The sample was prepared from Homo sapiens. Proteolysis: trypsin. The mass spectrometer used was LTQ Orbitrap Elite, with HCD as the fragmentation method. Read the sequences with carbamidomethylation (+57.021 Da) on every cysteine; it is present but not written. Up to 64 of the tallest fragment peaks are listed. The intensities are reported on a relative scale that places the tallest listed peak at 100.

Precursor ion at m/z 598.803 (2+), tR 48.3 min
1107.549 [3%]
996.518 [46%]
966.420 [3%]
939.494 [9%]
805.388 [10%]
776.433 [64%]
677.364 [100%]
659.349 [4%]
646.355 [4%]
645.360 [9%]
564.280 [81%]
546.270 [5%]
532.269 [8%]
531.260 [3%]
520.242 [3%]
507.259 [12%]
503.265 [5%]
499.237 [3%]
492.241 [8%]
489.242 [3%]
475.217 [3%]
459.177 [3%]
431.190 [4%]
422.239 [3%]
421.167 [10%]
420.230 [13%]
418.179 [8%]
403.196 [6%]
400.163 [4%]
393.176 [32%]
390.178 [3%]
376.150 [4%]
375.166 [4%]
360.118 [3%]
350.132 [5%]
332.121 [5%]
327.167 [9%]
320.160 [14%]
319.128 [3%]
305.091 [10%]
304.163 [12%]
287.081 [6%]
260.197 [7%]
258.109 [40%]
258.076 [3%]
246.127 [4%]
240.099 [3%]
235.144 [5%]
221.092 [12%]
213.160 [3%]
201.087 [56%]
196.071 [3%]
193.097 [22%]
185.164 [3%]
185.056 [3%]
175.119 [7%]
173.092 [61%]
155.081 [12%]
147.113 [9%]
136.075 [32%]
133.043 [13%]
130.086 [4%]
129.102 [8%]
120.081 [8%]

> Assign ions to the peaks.
147.113 is y1 +K; 260.197 is y2 +I; 420.230 is y3 +C; 507.259 is y4 +S; 564.280 is y5 +G; 677.364 is y6 +I; 776.433 is y7 +V; 939.494 is y8 +Y; 996.518 is y9 +G; 201.087 is b2 +AE; 258.109 is b3 +G; 421.167 is b4 +Y; 520.242 is b5 +V; 129.102 is y1-H2O; 130.086 is y1-NH3; 546.270 is y5-H2O; 659.349 is y6-H2O; 1107.549 is y10-H2O; 240.099 is b3-H2O; 173.092 is a2; 393.176 is a4; 185.164 is int VI-CO; 193.097 is int GY-CO; 213.160 is int VI; 221.092 is int GY; 287.081 is int GSC-H2O; 305.091 is int GSC; 320.160 is int GYV; 332.121 is int EGY-H2O; 350.132 is int EGY; 418.179 is int IGSC; 133.043 is Imm-C(cam); 136.075 is Imm-Y

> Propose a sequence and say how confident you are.
AEGYVIGSCIK (prob. 99%)

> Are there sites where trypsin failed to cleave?
Missed cleavages: none.

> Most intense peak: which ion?
m/z: 677.364 | Ion: y6 | Description: the last 6 residues (IGSCIK), charge 1+

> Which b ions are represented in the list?
b2, b3, b4 and b5.

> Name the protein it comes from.
Actin-related protein 3C (ACTR3C, Q9C0K3), residues 52 to 62; it is shared, with other genes numbering 2.